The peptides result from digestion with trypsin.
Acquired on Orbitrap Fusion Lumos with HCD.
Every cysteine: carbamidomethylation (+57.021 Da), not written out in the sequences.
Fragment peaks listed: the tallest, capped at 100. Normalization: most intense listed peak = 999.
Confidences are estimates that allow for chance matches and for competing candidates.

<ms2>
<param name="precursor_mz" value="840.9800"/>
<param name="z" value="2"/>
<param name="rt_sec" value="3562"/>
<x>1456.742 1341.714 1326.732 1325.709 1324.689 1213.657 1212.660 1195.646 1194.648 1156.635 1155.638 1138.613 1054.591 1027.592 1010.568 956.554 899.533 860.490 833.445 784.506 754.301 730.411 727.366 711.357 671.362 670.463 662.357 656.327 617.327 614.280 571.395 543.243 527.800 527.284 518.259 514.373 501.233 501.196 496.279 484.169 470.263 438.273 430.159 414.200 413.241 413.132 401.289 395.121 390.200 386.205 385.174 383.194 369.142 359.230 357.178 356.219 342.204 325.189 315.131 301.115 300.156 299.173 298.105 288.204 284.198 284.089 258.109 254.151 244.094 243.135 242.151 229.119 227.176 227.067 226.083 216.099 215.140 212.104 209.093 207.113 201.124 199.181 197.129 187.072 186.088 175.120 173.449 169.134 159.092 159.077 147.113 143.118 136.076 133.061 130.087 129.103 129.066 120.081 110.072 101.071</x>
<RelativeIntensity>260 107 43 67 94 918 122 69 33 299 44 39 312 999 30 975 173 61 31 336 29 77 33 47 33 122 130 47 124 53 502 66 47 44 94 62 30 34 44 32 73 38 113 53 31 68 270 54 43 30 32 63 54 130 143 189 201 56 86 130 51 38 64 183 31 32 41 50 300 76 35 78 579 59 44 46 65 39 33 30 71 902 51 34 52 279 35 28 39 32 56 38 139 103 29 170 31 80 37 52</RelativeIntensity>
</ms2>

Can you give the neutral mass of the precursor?
1679.945 Da [(m/z − 1.00728) × 2].

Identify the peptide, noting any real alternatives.
LLELGTPNIIVQNEK - 0.99

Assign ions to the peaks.
a2 199.181, b2 227.176, y9 1054.591, b3 356.219, y1-H2O 129.103, y5 617.327, y11 1212.660, y4 518.259, y6 730.411, y8-H2O++ 470.263, y11-NH3 1195.646, y1 147.113, internal PNI 325.189, imm Q 101.071, internal ELG 300.156, y9++ 527.800, y10 1155.638, y3 390.200, y10-NH3 1138.613, internal PNII 438.273, y11-H2O 1194.648, internal LELG 413.241, y4-NH3 501.233, y1-NH3 130.087

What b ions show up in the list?
b2 and b3.

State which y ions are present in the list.
y1, y3, y4, y5, y6, y9, y10 and y11.